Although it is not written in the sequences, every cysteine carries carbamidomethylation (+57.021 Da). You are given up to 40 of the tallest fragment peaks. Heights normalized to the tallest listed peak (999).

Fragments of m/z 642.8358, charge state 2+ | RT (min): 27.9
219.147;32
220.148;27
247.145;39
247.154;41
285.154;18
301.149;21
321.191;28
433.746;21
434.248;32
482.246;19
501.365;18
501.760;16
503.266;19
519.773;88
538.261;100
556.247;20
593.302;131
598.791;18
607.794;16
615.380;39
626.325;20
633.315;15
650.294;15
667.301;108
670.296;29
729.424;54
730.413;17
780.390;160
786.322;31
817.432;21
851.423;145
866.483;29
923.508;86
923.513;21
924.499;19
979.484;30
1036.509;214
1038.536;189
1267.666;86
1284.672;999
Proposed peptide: VFDGHNDVLLR
Confidence in the match: 0.99
Mods: none | Monoisotopic mass: 1283.6622 Da | Precursor mass error: -4.0 ppm | Matched intensity: 58% | Protein match: Renal dipeptidase family protein (BruAb2_0572, Q578E5) | Residues: 9-19 | Organism: Brucella abortus
Assigned peaks: [(219.147, "a2"), (247.145, "b2"), (433.746, "y7++"), (519.773, "y9++"), (556.247, "b5"), (593.302, "y10++"), (615.380, "y5"), (670.296, "b6"), (729.424, "y6"), (866.483, "y7"), (923.508, "y8"), (1038.536, "y9"), (1284.672, "precursor")]
Probable co-eluting peptide: FVGQAIEYEAR, 2+, precursor 641.82. Ions: b5 503.266, y4 538.261, y5 667.301, y6 780.390, y7 851.423, y8 979.484, y9 1036.509

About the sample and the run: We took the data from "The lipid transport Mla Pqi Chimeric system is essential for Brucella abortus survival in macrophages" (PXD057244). The sample originates from Brucella abortus. The study characterises Mpc, a lipid transport complex with homology to the Mla and Pqi systems, in Brucella abortus, looking at its roles in envelope stress tolerance, macrophage survival and outer membrane vesicle lipid composition. This proteomics dataset is a Strep-tag pull-down of MpcA from a strain carrying chromosomal MpcA-StrepTag, used to identify its interaction partners. Sample details: material: cell lysate; extract: Strep-tag affinity pull-down of MpcA (MagStrep XT beads). The digestion used trypsin. Data acquired on timsTOF Pro.